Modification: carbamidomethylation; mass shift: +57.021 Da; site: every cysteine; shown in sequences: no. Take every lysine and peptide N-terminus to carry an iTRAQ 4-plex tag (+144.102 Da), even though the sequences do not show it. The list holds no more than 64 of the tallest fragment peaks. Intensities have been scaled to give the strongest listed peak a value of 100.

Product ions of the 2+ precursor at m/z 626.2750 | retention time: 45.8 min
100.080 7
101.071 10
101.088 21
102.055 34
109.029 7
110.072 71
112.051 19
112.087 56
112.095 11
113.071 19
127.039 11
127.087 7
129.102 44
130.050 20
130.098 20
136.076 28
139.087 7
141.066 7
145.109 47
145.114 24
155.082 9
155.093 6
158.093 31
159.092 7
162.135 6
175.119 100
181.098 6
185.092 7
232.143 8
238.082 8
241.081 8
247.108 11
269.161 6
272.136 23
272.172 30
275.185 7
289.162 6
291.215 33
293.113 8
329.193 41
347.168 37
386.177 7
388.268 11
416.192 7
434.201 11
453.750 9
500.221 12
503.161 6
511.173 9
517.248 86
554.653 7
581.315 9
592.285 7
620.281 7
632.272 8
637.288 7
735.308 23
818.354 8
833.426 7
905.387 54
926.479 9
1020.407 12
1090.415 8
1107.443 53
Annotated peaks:
  175.119 y1 +R
  289.162 y2 +N
  517.248 y4 +NN
  632.272 y5 +D
  818.354 y6 +W
  905.387 y7 +S
  1020.407 y8 +D
  232.143 b1 +S
  347.168 b2 +D
  434.201 b3 +S
  620.281 b4 +W
  735.308 b5 +D
  158.093 y1-NH3
  272.136 y2-NH3
  386.177 y3-NH3
  500.221 y4-NH3
  416.192 b3-H2O
  592.285 a4
  112.087 R-NH3 immonium
  159.092 W immonium
  145.109 cleaved tag
Best match: SDSWDNNNR (secure)
PTMs: only the fixed ones
Precursor mass error: -3.5 ppm
Share of listed intensity explained: 45%
Cleavages seen: 7 of 8
Source protein: Trinucleotide repeat-containing gene 6B protein (Tnrc6b, Q8BKI2)
Residues the ladder does not order: none

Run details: This sample is of Mus musculus origin. The sample: material: primary astrocytes; extract: singly phosphorylated peptides; fraction: 2. Enzymatic digestion was performed using trypsin. The measurements were made on Q Exactive.